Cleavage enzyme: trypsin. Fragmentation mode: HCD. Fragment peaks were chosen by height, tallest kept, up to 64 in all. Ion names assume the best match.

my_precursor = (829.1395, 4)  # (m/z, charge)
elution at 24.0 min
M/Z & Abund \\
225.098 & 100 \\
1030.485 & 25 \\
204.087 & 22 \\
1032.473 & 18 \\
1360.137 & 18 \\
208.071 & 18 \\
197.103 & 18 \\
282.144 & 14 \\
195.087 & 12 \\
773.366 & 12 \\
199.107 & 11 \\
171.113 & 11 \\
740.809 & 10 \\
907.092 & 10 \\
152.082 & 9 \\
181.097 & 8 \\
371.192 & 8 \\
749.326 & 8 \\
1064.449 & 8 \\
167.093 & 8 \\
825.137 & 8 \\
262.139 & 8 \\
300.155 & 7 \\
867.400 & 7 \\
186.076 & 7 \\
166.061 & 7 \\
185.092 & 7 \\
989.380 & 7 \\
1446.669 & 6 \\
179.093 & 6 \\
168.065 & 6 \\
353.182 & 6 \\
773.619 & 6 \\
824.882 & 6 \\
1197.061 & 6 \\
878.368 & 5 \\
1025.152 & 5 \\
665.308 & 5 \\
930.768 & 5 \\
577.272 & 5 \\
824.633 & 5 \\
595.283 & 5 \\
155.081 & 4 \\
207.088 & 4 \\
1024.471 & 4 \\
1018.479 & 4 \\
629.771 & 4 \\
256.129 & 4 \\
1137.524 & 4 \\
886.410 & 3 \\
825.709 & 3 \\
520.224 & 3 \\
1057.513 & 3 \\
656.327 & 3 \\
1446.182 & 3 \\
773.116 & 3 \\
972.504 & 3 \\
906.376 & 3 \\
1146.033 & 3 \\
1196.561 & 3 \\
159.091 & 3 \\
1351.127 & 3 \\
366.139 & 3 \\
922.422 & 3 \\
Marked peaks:
- y2 +DK, 262.14
- y4 +EE, 520.22
- y6 +TQ, 749.33
- y7 +E, 878.37
- y8 +W, 1064.45
- y10 2+ +GH, 629.77
- y17 2+, 1032.47
- y19 2+ +NI, 1146.03
- y20 2+ +T, 1196.56
- y23 2+ +PTE, 1360.14
- y23 3+, 907.09
- y24 3+ +A, 930.77
- y25 2+ +T, 1446.18
- y27 3+ +PT, 1030.49
- y27 4+, 773.12
- b2 +SH, 225.10
- b6, 595.28
- b9 +PTE, 922.42
- b11 +TN, 1137.52
- y23-H2O 2+, 1351.13
- b2-H2O, 207.09
- b6-H2O, 577.27
- a2, 197.10
- precursor-H2O 4+, 824.63
- precursor-NH3 4+, 824.88
- int(GH-CO), 167.09
- int(PT-CO), 171.11
- int(PT-H2O), 181.10
- int(GH), 195.09
- int(PT), 199.11
- int(PTT-H2O), 282.14
- int(PTT), 300.16
- int(PTTA), 371.19
- int(PTETNI), 656.33
- immonium W, 159.09
- precursor-NH3 4+ M+1, 825.14
- y20 2+ M+1, 1197.06
Candidate: SHPTTAPTETNIPQRPTPEGHWETQEEDK
Reliability: 99%
Mods: none
Elemental formula: C141H213N41O52
Monoisotopic mass: 3312.5283 Da
Share of listed intensity explained: 67%
Backbone bonds with an ion: 14 of 28